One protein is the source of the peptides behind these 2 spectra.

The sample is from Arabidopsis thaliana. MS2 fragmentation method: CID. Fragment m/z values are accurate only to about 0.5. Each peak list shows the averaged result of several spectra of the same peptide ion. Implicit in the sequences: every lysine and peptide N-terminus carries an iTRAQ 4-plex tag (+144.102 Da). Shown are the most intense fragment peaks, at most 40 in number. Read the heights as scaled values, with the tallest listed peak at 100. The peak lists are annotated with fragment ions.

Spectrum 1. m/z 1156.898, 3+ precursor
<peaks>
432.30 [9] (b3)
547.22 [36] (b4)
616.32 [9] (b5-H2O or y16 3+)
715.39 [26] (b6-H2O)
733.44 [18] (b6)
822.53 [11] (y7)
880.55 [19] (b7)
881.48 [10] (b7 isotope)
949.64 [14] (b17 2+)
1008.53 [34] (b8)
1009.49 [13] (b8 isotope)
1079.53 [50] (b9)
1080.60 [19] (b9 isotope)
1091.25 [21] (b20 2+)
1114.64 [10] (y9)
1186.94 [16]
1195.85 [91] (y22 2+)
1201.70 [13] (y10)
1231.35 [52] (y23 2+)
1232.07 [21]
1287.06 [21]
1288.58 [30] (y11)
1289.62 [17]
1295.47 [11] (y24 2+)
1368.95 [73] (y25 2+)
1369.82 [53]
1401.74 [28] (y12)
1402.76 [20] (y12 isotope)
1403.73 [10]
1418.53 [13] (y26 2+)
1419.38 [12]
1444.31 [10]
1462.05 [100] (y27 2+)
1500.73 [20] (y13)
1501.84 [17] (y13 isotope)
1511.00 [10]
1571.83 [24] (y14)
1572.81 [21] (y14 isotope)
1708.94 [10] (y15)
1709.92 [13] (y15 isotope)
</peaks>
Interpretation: GMVDSVFQAPMGTGTHHAVLSSYEYVSQGLR - firm, 99%

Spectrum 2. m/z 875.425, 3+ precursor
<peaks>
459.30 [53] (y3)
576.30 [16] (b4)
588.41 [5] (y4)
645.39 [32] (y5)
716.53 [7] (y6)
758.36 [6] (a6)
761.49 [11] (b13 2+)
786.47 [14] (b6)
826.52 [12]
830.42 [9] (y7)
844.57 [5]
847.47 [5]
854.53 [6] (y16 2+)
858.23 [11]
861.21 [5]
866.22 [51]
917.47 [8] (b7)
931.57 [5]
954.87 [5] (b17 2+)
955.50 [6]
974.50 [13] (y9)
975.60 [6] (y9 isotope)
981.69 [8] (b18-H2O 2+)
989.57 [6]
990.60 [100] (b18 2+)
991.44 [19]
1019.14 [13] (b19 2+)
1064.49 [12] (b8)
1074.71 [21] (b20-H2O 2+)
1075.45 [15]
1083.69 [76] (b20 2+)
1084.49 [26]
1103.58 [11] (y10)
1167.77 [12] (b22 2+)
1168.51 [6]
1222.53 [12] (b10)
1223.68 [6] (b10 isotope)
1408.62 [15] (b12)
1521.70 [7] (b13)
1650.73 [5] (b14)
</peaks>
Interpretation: M(ox)GINPIMM(ox)SAGELESGNAGEPAK - good, 90%

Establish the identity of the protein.
Ribulose bisphosphate carboxylase/oxygenase activase, chloroplastic (RCA, P10896).

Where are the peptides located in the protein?
GMVDSVFQAPMGTGTHHAVLSSYEYVSQGLR (90-120), MGINPIMMSAGELESGNAGEPAK (182-204).

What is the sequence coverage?
54 of its 474 residues (11%).